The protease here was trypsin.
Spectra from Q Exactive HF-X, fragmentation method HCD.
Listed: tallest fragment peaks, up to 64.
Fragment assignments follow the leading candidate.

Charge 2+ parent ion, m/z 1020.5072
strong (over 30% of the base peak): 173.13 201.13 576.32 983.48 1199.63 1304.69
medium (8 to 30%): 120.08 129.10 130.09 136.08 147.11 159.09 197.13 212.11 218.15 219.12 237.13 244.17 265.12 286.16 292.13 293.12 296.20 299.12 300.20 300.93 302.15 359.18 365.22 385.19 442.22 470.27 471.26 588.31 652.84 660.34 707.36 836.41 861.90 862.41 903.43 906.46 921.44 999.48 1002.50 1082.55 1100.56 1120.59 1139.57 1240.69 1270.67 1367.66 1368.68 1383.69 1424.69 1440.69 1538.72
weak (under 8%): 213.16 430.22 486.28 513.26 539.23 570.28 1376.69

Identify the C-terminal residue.
K (lysine).

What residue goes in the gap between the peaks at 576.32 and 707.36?
The gap comes to 131.04. The residue that fits is methionine (M), residue mass 131.04.

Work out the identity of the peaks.
y(1) at 147.11; y(2) at 218.15; y(3) at 365.22; y(5) at 576.32; y(6) at 707.36; y(7) at 836.41; y(8) at 983.48; y(9) at 1082.55; y(10) at 1139.57; y(13) at 1440.69; b(2) at 201.13; b(3) at 300.20; b(4) at 486.28; y(1)-H2O at 129.10; y(1)-NH3 at 130.09; y(13)-CH4SO at 1376.69; y(15)-H2O 2+ at 861.90; a(2) at 173.13; PN internal at 212.11; FA internal at 219.12; VW internal at 286.16; PNF internal at 359.18; PNFA internal at 430.22; F immonium at 120.08; W immonium at 159.09; y(15)-H2O 2+ isotope at 862.41

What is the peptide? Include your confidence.
TVVWNGPM[Oxidation]GVFEMPNFAK
ID confidence: 95%

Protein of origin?
Phosphoglycerate kinase (pgk, A0AB35G0F9, Leuconostoc gelidum), residues 321 to 338; it is shared, with other genes numbering 1.

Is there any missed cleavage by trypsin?
It has none.